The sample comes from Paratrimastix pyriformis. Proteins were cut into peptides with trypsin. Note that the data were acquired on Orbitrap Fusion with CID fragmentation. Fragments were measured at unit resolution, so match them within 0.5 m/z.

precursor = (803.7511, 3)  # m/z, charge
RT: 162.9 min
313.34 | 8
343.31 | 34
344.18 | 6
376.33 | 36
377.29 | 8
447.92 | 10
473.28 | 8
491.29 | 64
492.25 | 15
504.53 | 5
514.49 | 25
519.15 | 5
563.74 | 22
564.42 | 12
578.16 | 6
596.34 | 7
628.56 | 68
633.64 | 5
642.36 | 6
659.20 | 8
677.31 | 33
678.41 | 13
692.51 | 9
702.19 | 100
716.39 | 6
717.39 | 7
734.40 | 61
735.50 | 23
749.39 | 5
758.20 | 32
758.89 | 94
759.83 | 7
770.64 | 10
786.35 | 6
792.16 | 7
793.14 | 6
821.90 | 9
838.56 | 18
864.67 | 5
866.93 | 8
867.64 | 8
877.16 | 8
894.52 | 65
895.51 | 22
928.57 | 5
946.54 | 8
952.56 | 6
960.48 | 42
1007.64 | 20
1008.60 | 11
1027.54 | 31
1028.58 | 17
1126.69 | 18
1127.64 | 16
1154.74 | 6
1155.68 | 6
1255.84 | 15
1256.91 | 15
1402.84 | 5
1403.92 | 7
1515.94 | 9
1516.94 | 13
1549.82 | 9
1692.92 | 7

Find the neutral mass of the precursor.
The m/z less the proton mass (1.00728), all multiplied by 3, is 2408.231 Da.

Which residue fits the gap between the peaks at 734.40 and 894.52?
They sit 160.12 apart, and that matches cysteine (C) with carbamidomethylation (residue mass 160.03).

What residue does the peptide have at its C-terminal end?
Lysine (K).

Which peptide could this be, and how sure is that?
(tmt)-IPGVC(cam)DGVVEFIC(cam)GWDK(tmt) (almost certain, 99%)

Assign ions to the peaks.
mz,ion
343.31,b1
376.33,y1
377.29,y1 isotope
447.92,y5++
473.28,y2-H2O
491.29,y2
492.25,y2 isotope
504.53,y6++
514.49,b8++
563.74,b9++
596.34,b4
628.56,b10++
642.36,y8++
677.31,y3
678.41,y3 isotope
702.19,b11++
716.39,y4-H2O
717.39,y4-NH3
734.40,y4
735.50,y4 isotope
749.39,b12-H2O++
758.89,b12++
838.56,b13++
866.93,b14++
894.52,y5
895.51,y5 isotope
928.57,b7
1007.64,y6
1008.60,y6 isotope
1027.54,b8
1028.58,b8 isotope
1126.69,b9
1154.74,y7
1255.84,b10
1256.91,b10 isotope
1402.84,b11
1515.94,b12

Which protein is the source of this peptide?
Carboxylic ester hydrolase (PAPYR_3443, A0ABQ8UQT9), residues 305 to 321.